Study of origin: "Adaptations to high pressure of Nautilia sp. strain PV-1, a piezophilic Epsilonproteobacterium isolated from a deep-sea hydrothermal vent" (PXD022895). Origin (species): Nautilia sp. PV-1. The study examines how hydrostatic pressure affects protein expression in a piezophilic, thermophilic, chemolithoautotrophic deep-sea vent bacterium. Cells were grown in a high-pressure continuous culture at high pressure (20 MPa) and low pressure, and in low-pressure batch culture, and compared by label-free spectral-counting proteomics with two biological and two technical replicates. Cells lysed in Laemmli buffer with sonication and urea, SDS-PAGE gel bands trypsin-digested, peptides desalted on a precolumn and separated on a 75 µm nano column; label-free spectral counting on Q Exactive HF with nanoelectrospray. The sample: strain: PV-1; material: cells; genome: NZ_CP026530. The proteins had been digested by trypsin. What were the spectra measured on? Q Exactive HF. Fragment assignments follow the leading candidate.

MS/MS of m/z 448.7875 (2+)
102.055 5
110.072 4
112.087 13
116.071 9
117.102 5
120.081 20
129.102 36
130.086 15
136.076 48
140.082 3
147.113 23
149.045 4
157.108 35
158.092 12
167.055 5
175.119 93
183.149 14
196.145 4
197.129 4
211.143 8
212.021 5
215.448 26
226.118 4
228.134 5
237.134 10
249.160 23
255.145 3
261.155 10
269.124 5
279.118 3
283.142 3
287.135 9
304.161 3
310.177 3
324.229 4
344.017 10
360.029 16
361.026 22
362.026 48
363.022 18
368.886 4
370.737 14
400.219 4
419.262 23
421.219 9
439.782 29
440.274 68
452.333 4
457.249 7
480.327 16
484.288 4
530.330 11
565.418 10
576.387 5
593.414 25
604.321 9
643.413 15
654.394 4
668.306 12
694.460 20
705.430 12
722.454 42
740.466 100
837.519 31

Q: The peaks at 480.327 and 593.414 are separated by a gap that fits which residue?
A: The difference is 113.087, which corresponds to leucine or isoleucine (L/I), residue mass 113.084.

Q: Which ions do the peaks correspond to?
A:
102.055,imm. E
112.087,imm. R-NH3
157.108,y1-H2O
158.092,y1-NH3
175.119,y1
183.149,PI-CO internal
211.143,PI internal
237.134,b2-NH3
287.135,y2-NH3
304.161,y2
324.229,PII internal
370.737,y6++
400.219,y3-NH3
439.782,parent-H2O++
440.274,parent-NH3++
452.333,a4
480.327,b4
530.330,y4
565.418,a5
576.387,b5-NH3
593.414,b5
643.413,y5
694.460,a6
705.430,b6-NH3
722.454,b6
740.466,y6

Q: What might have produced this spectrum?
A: RPIILER [secure]

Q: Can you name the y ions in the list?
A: y1, y2, y4, y5 and y6.

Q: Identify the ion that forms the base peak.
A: The peak at m/z 740.466 is the ion y6, which here means the last 6 residues (PIILER), charge 1+.

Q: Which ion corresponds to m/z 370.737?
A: The ion y6++ accounts for m/z 370.737: the last 6 residues (PIILER), charge 2+.